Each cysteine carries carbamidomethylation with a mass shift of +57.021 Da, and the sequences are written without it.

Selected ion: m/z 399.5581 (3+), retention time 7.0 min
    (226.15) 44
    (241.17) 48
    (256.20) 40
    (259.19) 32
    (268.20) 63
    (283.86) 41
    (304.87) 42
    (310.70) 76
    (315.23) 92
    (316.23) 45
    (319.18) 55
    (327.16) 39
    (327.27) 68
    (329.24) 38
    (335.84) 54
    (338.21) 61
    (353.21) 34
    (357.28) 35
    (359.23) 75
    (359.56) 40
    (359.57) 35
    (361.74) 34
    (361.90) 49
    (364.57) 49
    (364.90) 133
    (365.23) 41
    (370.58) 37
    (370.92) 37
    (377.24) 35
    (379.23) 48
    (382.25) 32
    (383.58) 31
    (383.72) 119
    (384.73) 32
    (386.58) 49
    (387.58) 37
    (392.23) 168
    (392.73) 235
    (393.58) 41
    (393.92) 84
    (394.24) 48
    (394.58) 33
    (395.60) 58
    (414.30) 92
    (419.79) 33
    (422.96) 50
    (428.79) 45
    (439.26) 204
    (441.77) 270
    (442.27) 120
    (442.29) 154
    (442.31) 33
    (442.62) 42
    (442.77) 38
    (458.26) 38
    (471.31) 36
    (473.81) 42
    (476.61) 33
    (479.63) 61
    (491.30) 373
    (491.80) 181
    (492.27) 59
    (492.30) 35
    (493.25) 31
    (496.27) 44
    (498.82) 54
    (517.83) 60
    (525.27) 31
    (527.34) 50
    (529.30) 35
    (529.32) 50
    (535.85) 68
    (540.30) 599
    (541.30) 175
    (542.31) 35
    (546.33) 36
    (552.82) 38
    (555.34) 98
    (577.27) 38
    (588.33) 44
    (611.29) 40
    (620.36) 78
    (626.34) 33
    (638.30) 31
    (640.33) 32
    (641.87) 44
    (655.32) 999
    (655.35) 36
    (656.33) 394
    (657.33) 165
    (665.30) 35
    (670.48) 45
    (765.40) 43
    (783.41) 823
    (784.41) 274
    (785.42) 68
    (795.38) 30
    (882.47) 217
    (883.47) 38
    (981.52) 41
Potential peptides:
1) SKVVKDTTRY	99%
Modifications: none
Chemical formula: C52H89N15O17
Intensity explained: 48%
Measured neutral mass: 1195.652 Da
Peak labels:
  338.21 y(2) +RY
  439.26 y(3) +T
  540.30 y(4) +T
  655.32 y(5) +D
  783.41 y(6) +K
  392.23 y(6) 2+
  882.47 y(7) +V
  441.77 y(7) 2+
  981.52 y(8) +V
  491.30 y(8) 2+
  555.34 y(9) 2+ +K
  315.23 b(3) +SKV
  414.30 b(4) +V
  541.30 y(4) isotope
  784.41 y(6) isotope
  883.47 y(7) isotope

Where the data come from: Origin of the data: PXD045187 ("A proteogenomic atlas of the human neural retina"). Species of origin: Homo sapiens. Sample conditions: material: neural retina; clinical group: healthy (no visual impairment). For digestion, chymotrypsin was used. The instrument was timsTOF Pro 2. Low-resolution MS/MS; allow 0.5 m/z on fragment masses.